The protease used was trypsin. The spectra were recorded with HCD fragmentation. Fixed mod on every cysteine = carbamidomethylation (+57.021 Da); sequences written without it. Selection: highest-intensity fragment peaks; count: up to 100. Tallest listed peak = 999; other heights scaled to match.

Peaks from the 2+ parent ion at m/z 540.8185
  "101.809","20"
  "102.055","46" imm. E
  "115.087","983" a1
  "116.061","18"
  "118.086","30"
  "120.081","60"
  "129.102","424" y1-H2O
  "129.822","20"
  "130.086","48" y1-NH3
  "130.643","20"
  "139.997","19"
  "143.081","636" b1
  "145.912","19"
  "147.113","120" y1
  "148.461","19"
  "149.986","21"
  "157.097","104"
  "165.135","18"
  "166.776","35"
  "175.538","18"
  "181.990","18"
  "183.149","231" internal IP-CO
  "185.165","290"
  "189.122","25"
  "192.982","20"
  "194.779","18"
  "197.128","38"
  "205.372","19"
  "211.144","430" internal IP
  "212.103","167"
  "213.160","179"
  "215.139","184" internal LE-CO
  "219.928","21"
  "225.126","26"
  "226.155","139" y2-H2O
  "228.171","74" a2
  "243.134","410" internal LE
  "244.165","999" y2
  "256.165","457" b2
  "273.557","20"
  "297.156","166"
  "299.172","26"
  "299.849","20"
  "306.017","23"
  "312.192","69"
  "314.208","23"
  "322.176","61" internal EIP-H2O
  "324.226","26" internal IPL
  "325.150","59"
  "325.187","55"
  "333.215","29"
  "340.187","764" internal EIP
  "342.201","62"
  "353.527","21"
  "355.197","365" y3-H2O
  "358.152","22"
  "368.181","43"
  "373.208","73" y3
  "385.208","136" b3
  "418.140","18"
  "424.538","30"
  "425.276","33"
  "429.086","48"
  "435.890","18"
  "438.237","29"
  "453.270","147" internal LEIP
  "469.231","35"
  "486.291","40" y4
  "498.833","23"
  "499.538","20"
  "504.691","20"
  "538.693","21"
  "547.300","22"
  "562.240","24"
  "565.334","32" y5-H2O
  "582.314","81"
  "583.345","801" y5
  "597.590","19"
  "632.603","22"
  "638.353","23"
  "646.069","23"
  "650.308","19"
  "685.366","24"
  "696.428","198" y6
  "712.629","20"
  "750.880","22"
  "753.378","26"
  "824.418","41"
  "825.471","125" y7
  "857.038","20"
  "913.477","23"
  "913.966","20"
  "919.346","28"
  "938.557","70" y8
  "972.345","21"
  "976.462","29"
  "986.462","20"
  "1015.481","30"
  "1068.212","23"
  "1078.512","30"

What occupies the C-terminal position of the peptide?
K, that is, lysine.

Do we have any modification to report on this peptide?
Affirmative: carbamylation on the N-terminus.

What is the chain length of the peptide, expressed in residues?
Length: 9 residues.

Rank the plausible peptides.
[Carbamyl]-VLEIPLEPK
Reliability: 99%